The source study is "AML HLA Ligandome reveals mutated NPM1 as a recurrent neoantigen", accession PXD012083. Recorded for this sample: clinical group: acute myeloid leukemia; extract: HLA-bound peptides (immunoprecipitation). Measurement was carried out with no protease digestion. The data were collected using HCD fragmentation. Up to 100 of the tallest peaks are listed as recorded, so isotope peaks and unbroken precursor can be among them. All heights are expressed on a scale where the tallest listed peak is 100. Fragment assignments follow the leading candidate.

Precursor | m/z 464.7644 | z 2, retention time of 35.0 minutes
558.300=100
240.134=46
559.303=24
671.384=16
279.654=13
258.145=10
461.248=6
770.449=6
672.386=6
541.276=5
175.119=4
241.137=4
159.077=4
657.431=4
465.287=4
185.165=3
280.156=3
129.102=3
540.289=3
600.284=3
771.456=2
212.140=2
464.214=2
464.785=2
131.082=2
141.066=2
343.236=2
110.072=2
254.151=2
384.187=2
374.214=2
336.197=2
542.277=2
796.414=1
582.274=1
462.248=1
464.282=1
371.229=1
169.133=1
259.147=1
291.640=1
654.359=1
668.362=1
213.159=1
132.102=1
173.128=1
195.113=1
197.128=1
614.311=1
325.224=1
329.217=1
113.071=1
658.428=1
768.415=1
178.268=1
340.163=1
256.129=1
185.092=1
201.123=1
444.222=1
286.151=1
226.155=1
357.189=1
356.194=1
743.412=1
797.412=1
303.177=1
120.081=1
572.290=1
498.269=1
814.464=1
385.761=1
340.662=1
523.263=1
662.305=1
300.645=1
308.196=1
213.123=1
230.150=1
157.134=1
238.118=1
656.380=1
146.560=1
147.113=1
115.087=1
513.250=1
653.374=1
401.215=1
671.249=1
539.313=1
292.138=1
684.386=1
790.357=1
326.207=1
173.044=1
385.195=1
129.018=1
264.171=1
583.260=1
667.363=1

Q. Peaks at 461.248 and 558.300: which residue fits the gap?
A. With a residue mass of 97.053, proline (P) matches the gap of 97.052.

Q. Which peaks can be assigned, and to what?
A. 131.082 -> a2 | 141.066 -> b2-H2O | 159.077 -> b2 | 173.128 -> int(TV-CO) | 175.119 -> y1 | 185.092 -> int(PS) | 185.165 -> int(VL-CO) | 201.123 -> int(TV) | 213.159 -> int(VL) | 230.150 -> a3 | 238.118 -> int(PSA-H2O) | 240.134 -> b3-H2O | 241.137 -> b3-H2O iso1 | 256.129 -> int(PSA) | 258.145 -> b3 | 259.147 -> b3 iso1 | 279.654 -> y5++ | 280.156 -> y5++ iso1 | 286.151 -> y2-NH3 | 303.177 -> y2 | 336.197 -> y6++ | 343.236 -> a4 | 357.189 -> y3-NH3 | 371.229 -> b4 | 374.214 -> y3 | 384.187 -> int(PSAQ) | 385.195 -> int(PSAQ) iso1 | 444.222 -> y4-NH3 | 461.248 -> y4 | 462.248 -> y4 iso1 | 540.289 -> y5-H2O | 541.276 -> y5-NH3 | 542.277 -> y5-NH3 iso1 | 558.300 -> y5 | 559.303 -> y5 iso1 | 653.374 -> y6-H2O | 654.359 -> y6-NH3 | 671.384 -> y6 | 672.386 -> y6 iso1 | 770.449 -> y7 | 771.456 -> y7 iso1

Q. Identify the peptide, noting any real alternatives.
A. {"GTVLPSAQR": 0.99}

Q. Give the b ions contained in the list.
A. b2, b3 and b4.

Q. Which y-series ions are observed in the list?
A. y1, y2, y3, y4, y5, y6 and y7.

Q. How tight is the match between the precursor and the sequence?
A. The computed m/z is 464.7642; the error is therefore +0.5 ppm.